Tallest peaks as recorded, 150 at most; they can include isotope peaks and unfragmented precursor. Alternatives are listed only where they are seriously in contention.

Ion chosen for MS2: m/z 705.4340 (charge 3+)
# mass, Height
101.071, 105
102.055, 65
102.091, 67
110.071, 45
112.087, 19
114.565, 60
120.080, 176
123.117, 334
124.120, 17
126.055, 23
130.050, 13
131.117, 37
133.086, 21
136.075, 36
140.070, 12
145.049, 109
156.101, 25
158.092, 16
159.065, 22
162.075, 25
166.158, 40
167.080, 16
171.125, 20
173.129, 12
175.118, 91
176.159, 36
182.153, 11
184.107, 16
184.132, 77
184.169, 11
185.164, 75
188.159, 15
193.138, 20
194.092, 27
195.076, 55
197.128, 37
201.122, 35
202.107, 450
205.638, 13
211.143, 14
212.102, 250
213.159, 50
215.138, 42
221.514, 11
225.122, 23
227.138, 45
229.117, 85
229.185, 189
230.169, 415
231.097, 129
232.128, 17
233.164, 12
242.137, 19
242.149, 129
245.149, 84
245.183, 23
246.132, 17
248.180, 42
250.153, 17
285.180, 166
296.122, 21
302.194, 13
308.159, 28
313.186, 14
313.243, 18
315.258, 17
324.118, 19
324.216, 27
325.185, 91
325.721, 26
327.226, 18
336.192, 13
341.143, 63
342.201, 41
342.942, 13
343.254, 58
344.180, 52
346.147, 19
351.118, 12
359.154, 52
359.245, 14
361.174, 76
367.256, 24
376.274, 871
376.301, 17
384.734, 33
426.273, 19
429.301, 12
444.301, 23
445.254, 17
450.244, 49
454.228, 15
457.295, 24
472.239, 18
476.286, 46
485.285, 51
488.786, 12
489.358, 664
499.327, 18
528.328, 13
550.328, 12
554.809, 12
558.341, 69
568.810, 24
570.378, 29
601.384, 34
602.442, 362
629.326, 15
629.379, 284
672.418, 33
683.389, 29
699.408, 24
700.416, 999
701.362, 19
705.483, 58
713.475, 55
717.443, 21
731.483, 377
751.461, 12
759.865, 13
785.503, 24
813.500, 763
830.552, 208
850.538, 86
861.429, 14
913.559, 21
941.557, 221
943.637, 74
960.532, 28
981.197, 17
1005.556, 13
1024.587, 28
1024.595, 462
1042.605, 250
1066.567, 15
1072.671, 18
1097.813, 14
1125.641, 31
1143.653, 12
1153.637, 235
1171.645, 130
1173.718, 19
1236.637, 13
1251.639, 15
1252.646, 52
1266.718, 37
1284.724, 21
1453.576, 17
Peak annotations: y_1+ +K[TMT6plex] 376.27, y_2+ +L 489.36, y_2++ 245.18, y_3+ +I 602.44, y_4+ +E 731.48, y_5+ +V 830.55, y_6+ +L 943.64, y_7+ +E 1072.67, y_8+ +T 1173.72, b_1+ +[TMT6plex]-I 343.25, b_2+ +T 444.30, b_3+ +N 558.34, b_4+ +A 629.38, b_5+ +A 700.42, b_6+ +L 813.50, b_7+ +Q 941.56, b_8+ +T 1042.61, b_9+ +E 1171.65, b_10+ +L 1284.72, y_1-NH3+ 359.25, y_4-H2O+ 713.48, y_7-NH3++ 528.33, b_5-NH3+ 683.39, b_8-H2O+ 1024.60, b_9-H2O+ 1153.64, b_10-H2O+ 1266.72, a_1+ 315.26, a_4+ 601.38, a_5+ 672.42, a_6+ 785.50, a_7+ 913.56, a_9+ 1143.65, internal LV-CO 185.16, internal VE-CO 201.12, internal LV 213.16, internal VE 229.12, internal TE 231.10, internal LQ 242.15, internal ALQ 313.19, internal QTE-H2O 341.14, internal ELV 342.20, internal TEL 344.18, internal QTE 359.15, internal LQTE 472.24, Imm-Q 101.07, Imm-E 102.06, cleaved tag 230.17
Possible sequences:
* [TMT6plex]-ITNAALQTELVEILK[TMT6plex] (99%)
Elemental formula: C90[13C]8H170N20[15N]2O28; Mass error: +1.8 ppm; Cleavages seen: 14 of 14; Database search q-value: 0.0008; From protein: Cullin-5 (NEMVEDRAFT_v1g244232, A7SC24); Taxon: Nematostella vectensis

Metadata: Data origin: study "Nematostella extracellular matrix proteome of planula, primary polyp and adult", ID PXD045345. Organism of origin: Nematostella vectensis. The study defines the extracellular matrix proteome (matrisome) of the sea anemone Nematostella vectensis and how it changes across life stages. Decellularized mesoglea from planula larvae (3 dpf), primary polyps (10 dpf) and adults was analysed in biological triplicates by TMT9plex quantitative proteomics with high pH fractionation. Experimental condition: material: decellularized mesoglea (extracellular matrix). Proteins were digested with trypsin. Tandem mass spectra were obtained on Q Exactive.